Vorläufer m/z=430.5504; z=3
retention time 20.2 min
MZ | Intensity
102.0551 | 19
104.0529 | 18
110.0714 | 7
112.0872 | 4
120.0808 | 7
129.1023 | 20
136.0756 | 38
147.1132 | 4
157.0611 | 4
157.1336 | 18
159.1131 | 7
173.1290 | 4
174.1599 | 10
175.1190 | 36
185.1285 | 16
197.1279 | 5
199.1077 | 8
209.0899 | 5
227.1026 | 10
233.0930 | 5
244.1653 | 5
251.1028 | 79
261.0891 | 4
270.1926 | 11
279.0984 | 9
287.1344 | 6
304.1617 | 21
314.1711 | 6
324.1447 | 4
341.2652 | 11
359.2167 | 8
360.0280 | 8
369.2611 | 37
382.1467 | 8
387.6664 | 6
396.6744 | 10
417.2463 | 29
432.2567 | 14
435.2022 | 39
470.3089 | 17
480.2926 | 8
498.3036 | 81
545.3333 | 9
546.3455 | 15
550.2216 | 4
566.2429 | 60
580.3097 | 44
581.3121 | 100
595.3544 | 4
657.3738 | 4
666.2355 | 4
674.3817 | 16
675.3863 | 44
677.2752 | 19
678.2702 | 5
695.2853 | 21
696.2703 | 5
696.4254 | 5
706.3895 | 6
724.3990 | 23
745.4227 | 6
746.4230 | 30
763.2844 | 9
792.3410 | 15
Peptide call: RLVEPEMMER
Certainty: near certain, 99%
Mods: none
Theoretical neutral mass: 1288.6268 Da
Precursor mass error: +2.0 ppm
Bond coverage: 8 of 9
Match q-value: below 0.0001
Protein: Phosphoribosylamine--glycine ligase (purD, B2UN65)
Protein positions: 232-241
Species: Akkermansia muciniphila
Order not fixed by the main ion series: R1-L2
Peak identities: 498.3036 (b4), 566.2429 (y4), 435.2022 (y3), 369.2611 (b3), 175.1190 (y1), 724.3990 (b6), 695.2853 (y5), 304.1617 (y2), 102.0551 (E immonium), 677.2752 (y5-H2O), 104.0529 (M immonium), 470.3089 (a4), 792.3410 (y6), 341.2652 (a3), 270.1926 (b2), 396.6744 (y6++), 480.2926 (b4-H2O), 387.6664 (y6-H2O++), 287.1344 (y2-NH3), 706.3895 (b6-H2O), 595.3544 (b5), 112.0872 (R-NH3 immonium)

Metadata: In terms of species, the sample is from Akkermansia muciniphila ATCC BAA-835. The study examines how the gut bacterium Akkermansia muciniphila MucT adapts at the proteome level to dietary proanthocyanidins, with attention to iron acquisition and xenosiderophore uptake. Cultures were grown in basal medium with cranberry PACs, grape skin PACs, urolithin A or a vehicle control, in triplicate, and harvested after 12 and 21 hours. Experimental condition: strain: MucT (ATCC BAA-835); material: cells; medium: basal medium; treatment: vehicle control; time: 21 h. Digest: trypsin. Instrument = Orbitrap Exploris 480; fragmentation = HCD.